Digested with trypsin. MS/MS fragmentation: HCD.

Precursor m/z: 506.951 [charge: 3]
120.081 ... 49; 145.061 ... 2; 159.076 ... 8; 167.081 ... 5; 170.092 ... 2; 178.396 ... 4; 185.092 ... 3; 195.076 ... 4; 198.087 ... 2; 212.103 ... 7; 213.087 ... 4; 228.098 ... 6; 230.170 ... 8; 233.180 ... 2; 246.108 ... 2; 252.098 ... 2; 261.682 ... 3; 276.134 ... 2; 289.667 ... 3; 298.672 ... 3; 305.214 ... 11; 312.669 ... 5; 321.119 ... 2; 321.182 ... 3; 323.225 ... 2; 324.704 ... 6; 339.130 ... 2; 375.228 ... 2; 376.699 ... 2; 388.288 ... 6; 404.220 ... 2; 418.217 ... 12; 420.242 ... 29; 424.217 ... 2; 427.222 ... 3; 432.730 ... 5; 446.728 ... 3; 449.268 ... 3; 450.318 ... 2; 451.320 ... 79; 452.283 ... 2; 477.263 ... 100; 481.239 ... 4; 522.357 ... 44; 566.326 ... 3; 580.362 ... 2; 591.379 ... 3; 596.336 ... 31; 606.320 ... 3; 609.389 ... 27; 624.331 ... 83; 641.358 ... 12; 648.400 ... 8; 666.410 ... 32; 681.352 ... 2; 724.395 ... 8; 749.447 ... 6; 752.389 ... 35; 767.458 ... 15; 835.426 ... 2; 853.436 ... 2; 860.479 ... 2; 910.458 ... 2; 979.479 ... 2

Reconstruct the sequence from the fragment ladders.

The precursor is at m/z 506.951, its charge is 3+, and its neutral mass is 1517.831 Da.

Start at 19.018 (water plus a proton) and follow the y series from the C-terminus:
y1 451.320: +432.302 = K(+304.21)
y2 522.357: +71.037 = A
y3 609.389: +87.032 = S
y4 666.410: +57.021 = G
y5 767.458: +101.048 = T
From the final y ion to the full peptide (MH+): 751.38 = a gap, not read here

Stepping through the b ions from the N-terminus, beginning from a proton (1.007):
b1 420.242: +419.235 = perhaps D, after taking off the terminal +304.21
b2 477.263: +57.021 = G
b3 624.331: +147.068 = F
b4 752.389: +128.058 = Q
b5 853.436: +101.047 = T
b6 910.458: +57.022 = G
The gap from the last b ion to the whole peptide (MH+, less water) is 590.37, which corresponds to a gap, not read here

Result: [419.235]GFQTGSAK(tmtpro), incomplete where a mass is shown.

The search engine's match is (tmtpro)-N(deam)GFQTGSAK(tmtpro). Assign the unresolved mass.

419.235: (tmtpro)-N(deam), 419.234 by calculation
Whole peptide: calculated 1517.834 Da, measured 1517.831.

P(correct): 0.99
Fragment matches:
y1 451.320
y2 522.357
y2^2+ 261.682
y3 609.389
y4 666.410
y5 767.458
b1 420.242
b2 477.263
b3 624.331
b4 752.389
b5 853.436
b6 910.458
y3-H2O 591.379
y4-H2O 648.400
y4-H2O^2+ 324.704
y5-H2O 749.447
y5-H2O^2+ 375.228
b3-H2O 606.320
b5-H2O 835.426
b7-H2O 979.479
a2 449.268
a3 596.336
a4 724.395
int(GS) 145.061
int(TG) 159.076
int(TGS-H2O) 228.098
int(TGS) 246.108
int(FQ) 276.134
imm. F 120.081
cleaved tag 305.214